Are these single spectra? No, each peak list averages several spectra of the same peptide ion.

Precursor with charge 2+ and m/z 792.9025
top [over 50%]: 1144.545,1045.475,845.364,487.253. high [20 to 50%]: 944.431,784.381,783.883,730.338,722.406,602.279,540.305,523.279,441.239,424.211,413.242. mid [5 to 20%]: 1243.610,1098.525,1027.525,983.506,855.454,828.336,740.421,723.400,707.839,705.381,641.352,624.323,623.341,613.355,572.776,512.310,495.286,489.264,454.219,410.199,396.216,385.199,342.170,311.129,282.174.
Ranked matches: {"GIGNVVTVDQDPNTR": "99%"}
Modified residues: none | Calculated monoisotopic mass: 1583.7903 Da | Intensity explained: 88% | Residues the ladder does not order: G1-I2, G3-N4, P12-R15
Peaks accounted for: 342.17 = b4; 413.24 = a5; 424.21 = b5-NH3; 441.24 = b5; 487.25 = y4; 512.31 = a6; 523.28 = b6-NH3; 540.31 = b6; 572.78 = y10++; 602.28 = y5; 613.36 = a7; 623.34 = b7-H2O; 624.32 = b7-NH3; 641.35 = b7; 707.84 = y13++; 722.41 = b8-H2O; 723.40 = b8-NH3; 730.34 = y6; 740.42 = b8; 783.88 = p-H2O++; 784.38 = p-NH3++; 828.34 = y7-NH3; 845.36 = y7; 944.43 = y8; 983.51 = b10; 1045.48 = y9; 1098.53 = b11; 1144.55 = y10; 1243.61 = y11

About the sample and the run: The sample was prepared from Zea mays. Fragmentation | CID.